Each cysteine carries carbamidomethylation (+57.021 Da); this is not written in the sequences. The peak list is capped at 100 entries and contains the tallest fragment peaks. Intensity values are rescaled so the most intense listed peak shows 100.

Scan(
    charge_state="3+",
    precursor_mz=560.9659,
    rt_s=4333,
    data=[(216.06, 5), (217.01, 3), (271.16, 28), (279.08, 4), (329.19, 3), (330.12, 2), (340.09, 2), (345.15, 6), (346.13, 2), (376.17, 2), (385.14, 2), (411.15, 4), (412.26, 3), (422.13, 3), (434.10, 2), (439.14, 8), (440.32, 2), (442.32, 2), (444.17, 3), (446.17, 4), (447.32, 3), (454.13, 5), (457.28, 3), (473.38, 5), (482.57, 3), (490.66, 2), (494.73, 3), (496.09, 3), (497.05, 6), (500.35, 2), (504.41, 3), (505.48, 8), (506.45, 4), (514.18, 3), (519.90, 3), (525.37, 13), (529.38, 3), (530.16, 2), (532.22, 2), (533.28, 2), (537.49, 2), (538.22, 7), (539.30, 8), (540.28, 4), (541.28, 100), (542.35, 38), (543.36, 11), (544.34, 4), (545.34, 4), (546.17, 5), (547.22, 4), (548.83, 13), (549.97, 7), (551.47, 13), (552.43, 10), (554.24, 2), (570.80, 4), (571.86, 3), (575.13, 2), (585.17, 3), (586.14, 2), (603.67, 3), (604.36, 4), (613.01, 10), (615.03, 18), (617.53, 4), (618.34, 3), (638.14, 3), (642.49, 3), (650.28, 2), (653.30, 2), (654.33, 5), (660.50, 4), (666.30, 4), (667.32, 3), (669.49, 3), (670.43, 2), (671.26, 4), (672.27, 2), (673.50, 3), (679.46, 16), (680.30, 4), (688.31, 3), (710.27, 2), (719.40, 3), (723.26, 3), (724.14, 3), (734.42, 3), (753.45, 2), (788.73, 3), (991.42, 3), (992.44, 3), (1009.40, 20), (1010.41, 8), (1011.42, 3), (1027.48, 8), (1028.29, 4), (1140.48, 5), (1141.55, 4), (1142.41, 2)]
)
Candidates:
* ELDVVDPDGSIPVGLR [90%]
Modified residues: none
Molecular formula: C73H121N19O26
Calculated mass: 1679.8730 Da
Explained intensity: 43%
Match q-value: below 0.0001
From protein: Leiomodin-1 (Lmod1, Q8BVA4)
Residues: 35-50
Species: Mus musculus
Interpreted peaks: y2-NH3 or y5(2+) = 271.16; b3-H2O = 340.09; y3 = 345.15; b4-H2O = 439.14; b4-H2O+i = 440.32; y4 = 444.17; b5-H2O = 538.22; y5 = 541.28; y5+i = 542.35; y12(2+) = 613.01; y6 = 654.33; b6 = 671.26; b10-H2O = 1009.40; b10 = 1027.48; b10+i = 1028.29; b11 = 1140.48; b11+i = 1141.55

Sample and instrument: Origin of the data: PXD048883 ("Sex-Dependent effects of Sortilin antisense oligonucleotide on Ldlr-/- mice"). This one is from Mus musculus. The sample: material: aortic arch; genotype: Ldlr knockout; medium: high-fat diet; time: 15 weeks of treatment; treatment: control antisense oligonucleotide (ASO-CT). Enzymatic digestion was performed using trypsin. Fragmentation: CID; instrument: Orbitrap Fusion Lumos. Fragment tolerance: 0.5 m/z.